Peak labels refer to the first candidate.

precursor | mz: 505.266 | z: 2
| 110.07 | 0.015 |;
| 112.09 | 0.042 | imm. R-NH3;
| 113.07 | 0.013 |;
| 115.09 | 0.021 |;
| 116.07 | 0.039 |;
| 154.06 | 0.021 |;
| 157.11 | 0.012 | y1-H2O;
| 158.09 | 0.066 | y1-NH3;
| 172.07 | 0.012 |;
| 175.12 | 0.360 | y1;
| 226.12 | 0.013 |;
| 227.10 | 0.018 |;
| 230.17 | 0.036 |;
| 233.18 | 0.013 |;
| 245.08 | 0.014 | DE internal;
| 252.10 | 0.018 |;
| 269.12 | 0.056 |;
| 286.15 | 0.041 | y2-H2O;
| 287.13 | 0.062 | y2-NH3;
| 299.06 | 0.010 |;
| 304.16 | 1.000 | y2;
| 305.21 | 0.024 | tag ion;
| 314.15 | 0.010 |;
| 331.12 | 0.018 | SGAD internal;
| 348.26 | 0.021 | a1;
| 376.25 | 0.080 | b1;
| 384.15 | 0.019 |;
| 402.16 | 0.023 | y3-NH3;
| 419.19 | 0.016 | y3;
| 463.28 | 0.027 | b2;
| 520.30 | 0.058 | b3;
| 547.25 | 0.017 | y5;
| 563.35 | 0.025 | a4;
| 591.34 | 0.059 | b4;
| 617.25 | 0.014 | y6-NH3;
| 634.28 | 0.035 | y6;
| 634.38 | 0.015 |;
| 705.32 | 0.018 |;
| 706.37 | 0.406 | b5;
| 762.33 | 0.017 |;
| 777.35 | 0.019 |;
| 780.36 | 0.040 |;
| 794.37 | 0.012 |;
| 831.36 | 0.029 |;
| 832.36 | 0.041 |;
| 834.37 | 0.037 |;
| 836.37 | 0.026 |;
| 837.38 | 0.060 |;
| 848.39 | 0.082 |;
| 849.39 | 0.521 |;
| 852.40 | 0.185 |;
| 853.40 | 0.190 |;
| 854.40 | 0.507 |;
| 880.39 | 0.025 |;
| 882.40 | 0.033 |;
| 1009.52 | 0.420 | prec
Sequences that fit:
* [+304.2071]-ASGADER 0.99
PTMs: a TMTpro tag on the N-terminus | Chemical formula: C34[13C]7H69N11[15N]2O16 | Explained intensity: 57% | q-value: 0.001 | Protein's organism: Rattus norvegicus | Precursor neutral mass: 1008.517 Da

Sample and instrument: The analysed material came from Rattus norvegicus. Conditions of this sample: material: hippocampus; time: aged (70 weeks old at start); extract: phosphopeptide enrichment; tmt mix: ethanol gavage and water gavage rats; fraction: 11. The proteins underwent trypsin digestion. Measured on Q Exactive HF.